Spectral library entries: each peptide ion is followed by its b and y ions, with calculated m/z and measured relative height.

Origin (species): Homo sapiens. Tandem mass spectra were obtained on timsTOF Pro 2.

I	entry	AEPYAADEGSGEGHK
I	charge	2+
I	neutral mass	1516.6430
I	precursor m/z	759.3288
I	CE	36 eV
m/z (Th)	relative abundance [%]	assignment
298.140	46.9	b3
341.193	36.2	y3
461.203	73.1	b4
527.257	42.3	y5
532.240	53.9	b5
603.277	38.5	b6
614.289	24.6	y6
671.311	46.1	y7
718.304	23.8	b7
800.353	37.7	y8
847.347	33.8	b8
915.380	66.9	y9
986.417	100.0	y10
991.400	35.4	b10
1048.422	19.2	b11
1057.454	80.0	y11
1177.464	29.2	b12
1220.518	19.2	y12
1234.486	37.7	b13
1317.571	31.5	y13
1371.545	43.1	b14
$$$$

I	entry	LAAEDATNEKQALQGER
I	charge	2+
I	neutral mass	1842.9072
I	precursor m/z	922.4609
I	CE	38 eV
m/z (Th)	relative abundance [%]	assignment
673.363	88.5	y6
801.421	98.1	y7
929.516	100.0	y8
1058.559	86.5	y9
1242.596	86.5	b12
1344.687	90.4	y12
$$$$

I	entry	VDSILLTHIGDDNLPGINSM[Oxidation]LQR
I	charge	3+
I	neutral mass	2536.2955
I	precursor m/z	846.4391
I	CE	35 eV
m/z (Th)	relative abundance [%]	assignment
302.135	19.1	b3
303.178	13.6	y2
415.219	14.2	b4
416.262	5.7	y3
439.232	10.4	y7(2+)
516.269	79.0	y9(2+)
528.303	3.8	b5
563.297	13.3	y4
572.811	18.4	y10(2+)
582.817	10.6	b11(2+)
640.330	11.7	b12(2+)
641.387	7.0	b6
650.329	16.5	y5
697.352	45.1	b13(2+)
742.435	7.6	b7
753.894	100.0	b14(2+)
764.372	40.3	y6
773.370	16.3	y14(2+)
802.420	12.7	b15(2+)
830.931	12.7	b16(2+)
877.456	1.9	y7
879.493	7.4	b8
887.473	13.6	b17(2+)
898.441	13.5	y16(2+)
934.477	24.4	y8
944.494	8.9	b18(2+)
948.965	20.1	y17(2+)
988.010	13.8	b19(2+)
992.578	5.9	b9
1005.507	10.0	y18(2+)
1031.530	46.0	y9
1049.599	4.9	b10
1062.049	11.2	y19(2+)
1162.107	21.0	y21(2+)
1164.626	11.7	b11
1182.099	6.1	b22(2+)
1219.621	6.2	y22(2+)
1279.653	10.6	b12
1393.696	16.7	b13
1506.780	23.3	b14
1545.733	2.3	y14
$$$$

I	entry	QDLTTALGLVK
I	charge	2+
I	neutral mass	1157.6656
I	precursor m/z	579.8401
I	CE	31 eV
m/z (Th)	relative abundance [%]	assignment
244.093	14.9	b2
246.181	19.7	y2
357.177	33.7	b3
359.265	26.9	y3
416.287	42.7	y4
458.225	21.0	b4
529.371	58.3	y5
600.408	77.0	y6
630.309	15.2	b6
701.456	100.0	y7
800.415	7.1	b8
802.503	96.8	y8
915.587	61.5	y9
1012.567	22.3	b10
1030.614	24.3	y10
$$$$

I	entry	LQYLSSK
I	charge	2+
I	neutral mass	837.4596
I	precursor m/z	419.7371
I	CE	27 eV
m/z (Th)	relative abundance [%]	assignment
242.150	52.3	b2
321.177	24.8	y3
434.261	42.9	y4
597.324	100.0	y5
692.361	38.9	b6
725.383	43.6	y6
$$$$

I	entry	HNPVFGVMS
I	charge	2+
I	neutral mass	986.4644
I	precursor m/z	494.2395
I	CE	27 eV
m/z (Th)	relative abundance [%]	assignment
237.090	17.8	y2
252.109	9.7	b2
349.162	22.4	b3
393.180	18.7	y4
448.230	17.0	b4
540.249	12.2	y5
595.299	32.2	b5
652.320	65.4	b6
736.370	14.3	y7
751.389	100.0	b7
882.429	21.1	b8
$$$$

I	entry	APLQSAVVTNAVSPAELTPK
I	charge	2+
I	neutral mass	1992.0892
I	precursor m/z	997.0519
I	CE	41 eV
m/z (Th)	relative abundance [%]	assignment
345.213	28.1	y3
410.240	45.8	b4
458.297	72.9	y4
497.272	51.0	b5
568.309	58.3	b6
658.377	60.4	y6
667.377	80.2	b7
755.430	12.5	y7
766.446	35.4	b8
842.462	100.0	y8
867.493	35.4	b9
941.530	22.9	y9
981.536	26.0	b10
1012.567	41.7	y10
1052.573	27.1	b11
1126.610	33.3	y11
1151.642	52.1	b12
1227.658	22.9	y12
1326.726	51.0	y13
1425.795	38.5	y14
1583.864	22.9	y16
$$$$

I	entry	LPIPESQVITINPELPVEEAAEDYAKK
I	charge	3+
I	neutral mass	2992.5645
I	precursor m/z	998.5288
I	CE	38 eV
m/z (Th)	relative abundance [%]	assignment
324.228	45.5	b3
509.308	87.9	y4
637.356	92.4	b6
675.333	95.5	y12(2+)
765.414	68.2	b7
864.483	75.8	b8
895.452	74.2	y8
901.944	100.0	y16(2+)
977.567	66.7	b9
1078.614	78.8	b10
1153.537	48.5	y10
1191.698	66.7	b11
1305.741	15.1	b12
1335.679	45.5	y24(2+)
1349.658	42.4	y12
$$$$

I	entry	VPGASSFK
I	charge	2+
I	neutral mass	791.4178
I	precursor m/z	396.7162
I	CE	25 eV
m/z (Th)	relative abundance [%]	assignment
325.187	28.5	b4
468.245	18.0	y4
499.251	11.0	b6
539.282	35.0	y5
596.304	100.0	y6
646.320	28.5	b7
693.357	28.0	y7
$$$$